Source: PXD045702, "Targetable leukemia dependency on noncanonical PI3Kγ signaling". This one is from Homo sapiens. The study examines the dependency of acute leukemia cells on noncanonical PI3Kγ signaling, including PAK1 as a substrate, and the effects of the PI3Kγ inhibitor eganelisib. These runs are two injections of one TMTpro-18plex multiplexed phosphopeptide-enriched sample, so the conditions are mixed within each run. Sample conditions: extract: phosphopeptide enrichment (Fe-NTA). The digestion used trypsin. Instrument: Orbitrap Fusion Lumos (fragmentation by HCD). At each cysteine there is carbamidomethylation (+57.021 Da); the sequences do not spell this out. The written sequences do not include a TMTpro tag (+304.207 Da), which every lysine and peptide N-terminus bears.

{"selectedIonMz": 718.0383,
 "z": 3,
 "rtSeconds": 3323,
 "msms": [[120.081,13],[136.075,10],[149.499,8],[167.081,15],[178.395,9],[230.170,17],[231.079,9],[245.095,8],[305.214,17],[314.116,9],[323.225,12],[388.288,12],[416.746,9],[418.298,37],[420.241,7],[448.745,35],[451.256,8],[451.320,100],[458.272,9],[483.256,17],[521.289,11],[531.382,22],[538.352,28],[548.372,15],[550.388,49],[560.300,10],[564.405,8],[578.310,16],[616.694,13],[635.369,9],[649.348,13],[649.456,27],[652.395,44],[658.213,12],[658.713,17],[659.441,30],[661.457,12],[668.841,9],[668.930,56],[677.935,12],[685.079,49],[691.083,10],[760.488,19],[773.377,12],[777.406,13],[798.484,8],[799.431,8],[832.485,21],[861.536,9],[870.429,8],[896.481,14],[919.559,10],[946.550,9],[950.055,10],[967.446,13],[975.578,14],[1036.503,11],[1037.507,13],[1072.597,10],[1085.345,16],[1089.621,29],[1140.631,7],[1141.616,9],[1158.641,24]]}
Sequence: LLQTTNNS[+79.9663]PM[+15.9949]NSK
Est. probability: 0.99
Elemental formula: C75[13C]14H153N20[15N]4O32PS; Calculated mass: 2151.0892 Da; Precursor error: +1.8 ppm; Source protein: GTP-binding protein 1 (GTPBP1, O00178); Protein positions: 573-585; Neutral mass: 2151.093 Da
Annotation:
  451.320 y1
  538.352 y2
  652.395 y3
  799.431 y4
  896.481 y5
  448.745 y5^2
  418.298 b1
  531.382 b2
  659.441 b3
  760.488 b4
  861.536 b5
  975.578 b6
  1089.621 b7
  635.369 y3-NH3
  832.485 y5-CH4SO
  416.746 y5-CH4SO^2
  483.256 y6-H3PO4^2
  1072.597 b7-NH3
  1158.641 b8-H3PO4
  245.095 PM[+15.9949] internal
  305.214 intact tag